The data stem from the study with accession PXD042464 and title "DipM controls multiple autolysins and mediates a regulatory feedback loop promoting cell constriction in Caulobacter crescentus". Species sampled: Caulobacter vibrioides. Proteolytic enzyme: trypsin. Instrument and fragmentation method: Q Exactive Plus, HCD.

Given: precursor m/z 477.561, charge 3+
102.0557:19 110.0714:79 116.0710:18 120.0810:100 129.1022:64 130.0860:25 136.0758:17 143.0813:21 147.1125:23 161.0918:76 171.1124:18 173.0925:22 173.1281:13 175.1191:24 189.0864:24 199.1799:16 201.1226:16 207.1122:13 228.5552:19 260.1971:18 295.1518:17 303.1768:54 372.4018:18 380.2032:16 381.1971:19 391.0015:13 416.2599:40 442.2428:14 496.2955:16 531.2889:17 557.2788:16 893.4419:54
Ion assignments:
- y1+, 175.1191
- y3+, 303.1768
- y4+, 416.2599
- y5+, 531.2889
- y9+, 893.4419
- b2+, 189.0864
- a2+, 161.0918
- Imm-H, 110.0714
- Imm-F, 120.0810
Rank 1: TSPDHGTGFDIAGR
Estimated probability: 0.90
Cleavages seen: 6 of 13; Residues the ladder does not order: T1-S2, P3-H5, G6-F9, A12-G13